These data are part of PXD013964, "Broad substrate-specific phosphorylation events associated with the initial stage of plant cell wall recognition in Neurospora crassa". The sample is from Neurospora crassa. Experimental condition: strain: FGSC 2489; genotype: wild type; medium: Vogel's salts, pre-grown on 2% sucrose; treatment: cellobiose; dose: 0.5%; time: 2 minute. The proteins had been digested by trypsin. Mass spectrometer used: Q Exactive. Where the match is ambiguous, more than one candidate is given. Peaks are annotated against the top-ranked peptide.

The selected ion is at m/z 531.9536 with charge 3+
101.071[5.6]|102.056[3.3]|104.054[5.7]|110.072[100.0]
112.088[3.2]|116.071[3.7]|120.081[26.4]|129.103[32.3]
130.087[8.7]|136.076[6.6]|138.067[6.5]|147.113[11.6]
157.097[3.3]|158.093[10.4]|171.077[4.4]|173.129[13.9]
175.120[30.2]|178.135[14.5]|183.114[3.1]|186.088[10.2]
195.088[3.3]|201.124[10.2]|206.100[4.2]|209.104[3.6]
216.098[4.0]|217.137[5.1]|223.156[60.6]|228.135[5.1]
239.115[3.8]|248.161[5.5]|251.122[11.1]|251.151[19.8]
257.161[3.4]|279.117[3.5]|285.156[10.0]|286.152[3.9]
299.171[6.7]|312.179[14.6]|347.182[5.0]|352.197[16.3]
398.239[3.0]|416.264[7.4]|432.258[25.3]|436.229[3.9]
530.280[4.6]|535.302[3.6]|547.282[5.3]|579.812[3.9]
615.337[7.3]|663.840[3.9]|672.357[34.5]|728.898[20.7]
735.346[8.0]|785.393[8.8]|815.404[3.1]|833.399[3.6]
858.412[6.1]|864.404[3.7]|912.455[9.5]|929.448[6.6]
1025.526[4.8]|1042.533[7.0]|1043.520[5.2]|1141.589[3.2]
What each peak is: [(175.120, "y1"), (432.258, "y4"), (547.282, "y5"), (352.197, "y6^2"), (530.280, "y10^2"), (579.812, "y11^2"), (615.337, "y12^2"), (672.357, "y13^2"), (728.898, "y14^2"), (251.151, "b2"), (436.229, "b4"), (535.302, "b5"), (158.093, "y1-17"), (858.412, "y8-17"), (929.448, "y9-17"), (1042.533, "y10-17"), (1141.589, "y11-17"), (663.840, "y13-17^2"), (347.182, "b3-18"), (223.156, "a2"), (186.088, "internal NA"), (228.135, "internal IN"), (285.156, "internal NAV"), (299.171, "internal INA"), (398.239, "internal INAV"), (110.072, "immonium H"), (112.088, "immonium R-17")]
Candidates, best first:
- HINAVLAGDRDIGSR (prob. 0.99)
Formula: C66H112N24O22
Calculated mass: 1592.8383 Da
Intensity explained: 60%
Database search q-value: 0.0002
Organism: Neurospora crassa
Neutral mass: 1592.839 Da